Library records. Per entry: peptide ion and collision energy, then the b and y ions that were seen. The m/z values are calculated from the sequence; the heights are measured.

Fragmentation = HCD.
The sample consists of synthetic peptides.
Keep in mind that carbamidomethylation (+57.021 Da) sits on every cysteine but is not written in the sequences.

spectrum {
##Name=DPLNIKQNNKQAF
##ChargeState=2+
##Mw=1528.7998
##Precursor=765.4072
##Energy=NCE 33
         M/Z    INTENSITY   annotation
     166.086          440           y1
     213.087          700           b2
     237.123          110           y2
     326.171          550           b3
     365.182          130           y3
     425.214           20         y7²⁺
     440.214         1000           b4
     462.251           20         b8²⁺
     489.262           40         y8²⁺
     493.277          130           y4
     519.272           10         b9²⁺
     545.804           20         y9²⁺
     553.298          390           b5
     583.320           90        b10²⁺
     602.825          110        y10²⁺
     607.320           60           y5
     647.349          200        b11²⁺
     659.367           40        y11²⁺
     681.393           50           b6
     682.868          130        b12²⁺
     707.894          320        y12²⁺
     721.363           70           y6
     809.452           70           b7
     849.421           50           y7
     923.495           60           b8
     977.516          210           y8
    1037.537           70           b9
    1090.600           70           y9
    1165.632           50          b10
    1204.643           80          y10
}

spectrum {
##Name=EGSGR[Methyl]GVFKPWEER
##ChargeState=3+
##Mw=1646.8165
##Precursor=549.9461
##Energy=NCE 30
         M/Z    INTENSITY   annotation
     175.119           60           y1
     187.071           20           b2
     304.162          130           y2
     358.672          680         y5²⁺
     422.719           70         y6²⁺
     433.204           70           y3
     515.277           70        b10²⁺
     619.283          210           y4
     657.331           80           b7
     716.336         1000           y5
     731.383           70        y12²⁺
     759.894           80        y13²⁺
     804.400          320           b8
     844.431           20           y6
     932.495          270           b9
     991.500           20           y7
}

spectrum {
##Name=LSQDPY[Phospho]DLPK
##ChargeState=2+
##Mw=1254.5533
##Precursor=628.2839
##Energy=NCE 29
         M/Z    INTENSITY   annotation
     147.113           60           y1
     201.123          100           b2
     244.166          190           y2
     329.182           20           b3
     357.250           80           y3
     406.683          430         y6²⁺
     444.209          140           b4
     464.197           20         y7²⁺
     472.277           10           y4
     528.226          150         y8²⁺
     571.742          110         y9²⁺
     715.306           40           y5
     812.359         1000           y6
     899.318           50           b7
     927.386          520           y7
    1012.402           20           b8
    1055.444           20           y8
    1142.477          110           y9
}

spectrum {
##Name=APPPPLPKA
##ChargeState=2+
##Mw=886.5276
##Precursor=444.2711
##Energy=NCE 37
         M/Z    INTENSITY   annotation
     169.097          430           b2
     218.150           90           y2
     266.150           60           b3
     311.700          150         y6²⁺
     315.203          500           y3
     360.226          120         y7²⁺
     408.753           60         y8²⁺
     428.287           40           y4
     525.340          210           y5
     622.392         1000           y6
     719.445          780           y7
     816.498           30           y8
}